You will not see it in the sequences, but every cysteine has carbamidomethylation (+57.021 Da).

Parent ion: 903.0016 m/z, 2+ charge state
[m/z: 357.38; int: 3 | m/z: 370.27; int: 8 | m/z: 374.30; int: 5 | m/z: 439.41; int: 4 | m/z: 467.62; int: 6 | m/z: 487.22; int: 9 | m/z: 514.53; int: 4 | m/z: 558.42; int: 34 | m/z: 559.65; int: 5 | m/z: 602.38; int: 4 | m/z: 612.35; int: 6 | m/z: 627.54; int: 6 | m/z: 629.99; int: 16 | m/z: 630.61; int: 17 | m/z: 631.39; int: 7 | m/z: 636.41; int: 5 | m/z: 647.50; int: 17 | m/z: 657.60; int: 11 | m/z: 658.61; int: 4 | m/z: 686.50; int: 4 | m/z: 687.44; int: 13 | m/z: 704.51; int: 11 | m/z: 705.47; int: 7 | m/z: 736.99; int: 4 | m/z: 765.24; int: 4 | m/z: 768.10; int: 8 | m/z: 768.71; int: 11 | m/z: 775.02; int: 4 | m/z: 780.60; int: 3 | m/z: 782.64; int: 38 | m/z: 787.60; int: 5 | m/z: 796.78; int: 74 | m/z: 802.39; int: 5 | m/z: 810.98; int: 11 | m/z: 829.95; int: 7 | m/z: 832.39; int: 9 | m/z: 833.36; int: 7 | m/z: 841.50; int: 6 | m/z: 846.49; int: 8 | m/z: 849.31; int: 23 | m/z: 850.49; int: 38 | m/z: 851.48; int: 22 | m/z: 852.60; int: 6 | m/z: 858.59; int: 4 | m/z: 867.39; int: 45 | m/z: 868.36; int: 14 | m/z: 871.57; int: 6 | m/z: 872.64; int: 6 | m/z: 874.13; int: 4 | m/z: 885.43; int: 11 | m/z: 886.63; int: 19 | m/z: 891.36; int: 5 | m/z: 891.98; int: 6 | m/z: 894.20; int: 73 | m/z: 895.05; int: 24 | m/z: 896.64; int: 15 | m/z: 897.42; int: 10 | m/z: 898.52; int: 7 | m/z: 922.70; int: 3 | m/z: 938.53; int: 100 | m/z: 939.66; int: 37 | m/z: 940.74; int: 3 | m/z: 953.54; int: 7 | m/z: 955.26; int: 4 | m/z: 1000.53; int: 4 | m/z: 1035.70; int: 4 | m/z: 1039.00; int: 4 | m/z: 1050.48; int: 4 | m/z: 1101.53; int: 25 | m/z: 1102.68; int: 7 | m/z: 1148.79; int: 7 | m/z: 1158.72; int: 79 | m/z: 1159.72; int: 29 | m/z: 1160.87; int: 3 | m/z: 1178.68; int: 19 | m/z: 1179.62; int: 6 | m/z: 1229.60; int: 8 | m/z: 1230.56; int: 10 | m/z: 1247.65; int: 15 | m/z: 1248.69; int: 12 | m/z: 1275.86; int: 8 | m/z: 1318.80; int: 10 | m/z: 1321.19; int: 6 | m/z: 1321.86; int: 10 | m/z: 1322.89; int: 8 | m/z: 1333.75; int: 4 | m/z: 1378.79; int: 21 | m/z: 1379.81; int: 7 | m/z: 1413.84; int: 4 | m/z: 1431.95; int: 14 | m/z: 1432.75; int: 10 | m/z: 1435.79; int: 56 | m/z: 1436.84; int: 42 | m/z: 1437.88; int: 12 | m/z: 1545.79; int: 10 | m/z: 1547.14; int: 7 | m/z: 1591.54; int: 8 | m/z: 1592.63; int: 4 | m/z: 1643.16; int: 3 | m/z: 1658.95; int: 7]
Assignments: b4 370.27, y3 374.30, y4 487.22, y5 558.42, b7 647.50, y6 657.60, y6 iso1 658.61, b8-17 687.44, b8 704.51, y15^2 768.10, y16^2 796.78, y8 841.50, b9-18 849.31, b9 867.39, b9 iso1 868.36, precursor-18^2 894.20, y9 938.53, y9 iso1 939.66, y11 1158.72, y11 iso1 1159.72, b13-18 1229.60, b13-17 1230.56, b13 1247.65, b13 iso1 1248.69, b14 1318.80, y12 1321.86, y12 iso1 1322.89, y13 1378.79, y13 iso1 1379.81, b15-18 1413.84, y14 1435.79, y14 iso1 1436.84, b16 1545.79, b17 1658.95
Assignment: NVGVGGYGYPALVALNLK
Probability correct: 0.65
Also possible: NVGVGGYGYPALVALNIK, 0.30
Observed mass: 1803.989 Da

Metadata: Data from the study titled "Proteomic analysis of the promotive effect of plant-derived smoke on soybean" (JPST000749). Protein extraction and digestion followed by LC-MS/MS on an LTQ Orbitrap. Sample conditions: organism: Glycine max (soybean). The peptides come from proteins digested with trypsin. Mass spectrometer: LTQ Orbitrap. The fragment scans are low resolution (about ±0.5 m/z).